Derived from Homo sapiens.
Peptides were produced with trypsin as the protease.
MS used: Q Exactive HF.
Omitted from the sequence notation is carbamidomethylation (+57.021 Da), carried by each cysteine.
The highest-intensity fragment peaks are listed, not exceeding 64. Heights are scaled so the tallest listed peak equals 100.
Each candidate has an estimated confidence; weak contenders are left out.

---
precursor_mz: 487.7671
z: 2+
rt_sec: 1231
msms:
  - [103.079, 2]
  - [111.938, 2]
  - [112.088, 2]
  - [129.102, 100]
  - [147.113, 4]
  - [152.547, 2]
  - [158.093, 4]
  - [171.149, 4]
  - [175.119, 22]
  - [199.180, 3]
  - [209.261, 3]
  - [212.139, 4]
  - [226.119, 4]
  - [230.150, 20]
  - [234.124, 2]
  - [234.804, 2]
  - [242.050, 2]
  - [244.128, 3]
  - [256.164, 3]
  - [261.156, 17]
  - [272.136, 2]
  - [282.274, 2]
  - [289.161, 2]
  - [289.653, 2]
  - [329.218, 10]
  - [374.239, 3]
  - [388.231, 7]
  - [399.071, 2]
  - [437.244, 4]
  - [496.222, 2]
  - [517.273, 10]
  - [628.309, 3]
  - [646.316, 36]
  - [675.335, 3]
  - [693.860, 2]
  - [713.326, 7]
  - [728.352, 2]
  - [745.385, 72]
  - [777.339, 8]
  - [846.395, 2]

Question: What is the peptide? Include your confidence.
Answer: TKVEEVNR
Estimated confidence: 99%
Alternative assignments: none

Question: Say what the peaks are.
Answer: y6 at 745.385, y5 at 646.316, y1 at 175.119, b2 at 230.150, b3 at 329.218, y4 at 517.273, y3 at 388.231, y7(2+) at 437.244, y1-NH3 at 158.093, b2-H2O at 212.139, y5-H2O at 628.309, y6-NH3 at 728.352, y2 at 289.161, R-NH3 immonium at 112.088, y2-NH3 at 272.136

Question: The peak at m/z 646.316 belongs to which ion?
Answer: Identity of m/z 646.316: y5 - the last 5 residues (EEVNR), charge 1+.